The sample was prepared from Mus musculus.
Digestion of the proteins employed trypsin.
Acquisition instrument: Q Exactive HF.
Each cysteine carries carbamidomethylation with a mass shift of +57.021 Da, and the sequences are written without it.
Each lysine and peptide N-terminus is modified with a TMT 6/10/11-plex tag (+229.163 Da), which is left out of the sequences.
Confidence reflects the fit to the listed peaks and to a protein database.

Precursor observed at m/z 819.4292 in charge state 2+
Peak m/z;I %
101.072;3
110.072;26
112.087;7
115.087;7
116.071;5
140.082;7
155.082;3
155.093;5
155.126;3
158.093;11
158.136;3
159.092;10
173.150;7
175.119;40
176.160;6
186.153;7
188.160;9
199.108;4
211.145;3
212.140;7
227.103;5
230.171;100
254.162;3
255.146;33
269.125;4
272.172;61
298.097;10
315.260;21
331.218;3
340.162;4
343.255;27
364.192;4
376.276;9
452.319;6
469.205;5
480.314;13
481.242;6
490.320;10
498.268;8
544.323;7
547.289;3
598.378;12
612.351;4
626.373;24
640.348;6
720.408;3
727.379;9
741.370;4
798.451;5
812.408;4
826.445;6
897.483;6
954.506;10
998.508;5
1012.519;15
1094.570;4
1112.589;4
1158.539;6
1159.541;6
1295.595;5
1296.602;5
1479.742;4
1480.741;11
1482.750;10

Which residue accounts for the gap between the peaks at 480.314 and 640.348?
A difference of 160.034 is observed; it matches cysteine (C) with carbamidomethylation, residue mass 160.031.

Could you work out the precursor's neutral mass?
Mass (neutral) 1636.844 Da, computed as (m/z − 1.00728) × 2.

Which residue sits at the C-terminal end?
Arginine, written R.

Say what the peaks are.
Imm-H = 110.072, Imm-R-NH3 = 112.087, y1-NH3 = 158.093, Imm-W = 159.092, y1 = 175.119, internal-PE-CO = 199.108, internal-PE = 227.103, whole tag = 230.171, y2-H2O = 254.162, y2-NH3 = 255.146, y2 = 272.172, internal-HC = 298.097, a1 = 315.260, b1 = 343.255, a2 = 452.319, b2 = 480.314, y4-NH3 = 481.242, y4 = 498.268, a3 = 612.351, b3 = 640.348, b4 = 727.379, y6 = 741.370, a5 = 798.451, y7 = 812.408, b5 = 826.445, b6 = 897.483, b7 = 954.506, y9 = 998.508, y10 = 1158.539, y10 isotope = 1159.541, y11 = 1295.595, y11 isotope = 1296.602

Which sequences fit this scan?
LHCSVAGWPEPR
Probability: 0.99
Close rivals: nothing close

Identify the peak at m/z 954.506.
You are looking at b7 at m/z 954.506, which corresponds to the first 7 residues (LHCSVAG), charge 1+.